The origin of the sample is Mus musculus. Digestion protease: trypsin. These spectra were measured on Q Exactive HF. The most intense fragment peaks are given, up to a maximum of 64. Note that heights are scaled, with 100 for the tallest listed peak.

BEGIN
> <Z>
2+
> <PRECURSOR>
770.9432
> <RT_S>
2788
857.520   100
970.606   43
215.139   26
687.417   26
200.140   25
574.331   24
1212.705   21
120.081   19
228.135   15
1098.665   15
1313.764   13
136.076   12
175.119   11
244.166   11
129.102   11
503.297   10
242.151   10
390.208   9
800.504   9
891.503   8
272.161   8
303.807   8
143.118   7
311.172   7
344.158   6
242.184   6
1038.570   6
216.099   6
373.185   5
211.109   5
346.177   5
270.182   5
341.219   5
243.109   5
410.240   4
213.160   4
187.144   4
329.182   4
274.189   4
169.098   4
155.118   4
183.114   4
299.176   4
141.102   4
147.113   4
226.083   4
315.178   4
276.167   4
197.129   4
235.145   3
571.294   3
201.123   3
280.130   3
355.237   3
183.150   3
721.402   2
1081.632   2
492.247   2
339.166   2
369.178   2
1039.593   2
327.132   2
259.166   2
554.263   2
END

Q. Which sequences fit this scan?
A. NLTNQLGLLAINTR (prob. 99%)

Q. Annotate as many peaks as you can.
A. 175.119 y1 | 276.167 y2 | 390.208 y3 | 503.297 y4 | 574.331 y5 | 687.417 y6 | 800.504 y7 | 857.520 y8 | 970.606 y9 | 1098.665 y10 | 1212.705 y11 | 1313.764 y12 | 228.135 b2 | 329.182 b3 | 373.185 y3-NH3 | 1081.632 y10-NH3 | 211.109 b2-NH3 | 311.172 b3-H2O | 554.263 b5-NH3 | 200.140 a2 | 187.144 int. LT-CO | 197.129 int. LT-H2O | 215.139 int. LT | 216.099 int. TN | 242.151 int. QL | 243.109 int. NQ | 344.158 int. TNQ | 355.237 int. GLLA

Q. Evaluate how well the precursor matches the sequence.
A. Calc. m/z 770.9439, error -0.9 ppm.

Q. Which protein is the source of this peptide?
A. Myeloperoxidase (Mpo, P11247), residues 329 to 342.

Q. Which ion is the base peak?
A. Peak at m/z 857.520, assigned y8: the last 8 residues (GLLAINTR), charge 1+.

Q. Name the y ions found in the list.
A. y1, y2, y3, y4, y5, y6, y7, y8, y9, y10, y11 and y12.